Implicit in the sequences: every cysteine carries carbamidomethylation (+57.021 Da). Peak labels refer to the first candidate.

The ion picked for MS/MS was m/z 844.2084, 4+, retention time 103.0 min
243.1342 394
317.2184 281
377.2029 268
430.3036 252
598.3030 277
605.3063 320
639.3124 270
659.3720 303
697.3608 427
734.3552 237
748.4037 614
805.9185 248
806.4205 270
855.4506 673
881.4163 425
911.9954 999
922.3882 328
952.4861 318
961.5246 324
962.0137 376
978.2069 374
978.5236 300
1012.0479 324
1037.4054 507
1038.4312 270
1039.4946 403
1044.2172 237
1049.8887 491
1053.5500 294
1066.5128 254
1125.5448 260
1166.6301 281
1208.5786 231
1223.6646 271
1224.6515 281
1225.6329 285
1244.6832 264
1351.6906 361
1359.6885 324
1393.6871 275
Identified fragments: y3 at 317.2184, y4 at 430.3036, y7 at 659.3720, y16 2+ at 748.4037, y17 2+ at 805.9185, y18 2+ at 855.4506, y19 2+ at 911.9954, y20 2+ at 961.5246, y21 2+ at 1012.0479, y31 3+ at 1049.8887, b9 at 1053.5500, b10 at 1166.6301, b11 at 1223.6646, b24 2+ at 1244.6832, int. EL at 243.1342, y17 2+ isotope at 806.4205
Peptide call: LISEPLRDELGQTVIVDNRPGAGGNIGGDIVAK
Certainty: 90%
Other possibilities: none
PTMs: none | Formula: C145H245N43O49 | Monoisotopic mass: 3372.8001 Da | Share of listed intensity explained: 45% | Bond coverage: 14 of 32 | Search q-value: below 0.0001 | From protein: Extra-cytoplasmic Solute Receptor (bug, Q1LMD2)

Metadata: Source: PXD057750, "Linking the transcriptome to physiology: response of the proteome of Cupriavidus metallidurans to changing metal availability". Species: Cupriavidus metallidurans CH34. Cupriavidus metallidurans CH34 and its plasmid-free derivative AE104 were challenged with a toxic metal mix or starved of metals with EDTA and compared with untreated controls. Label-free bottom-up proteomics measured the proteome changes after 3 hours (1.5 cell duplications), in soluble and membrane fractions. The proteins underwent trypsin digestion. The peptide ions were fragmented by HCD; the mass spectrometer was Orbitrap Exploris 480.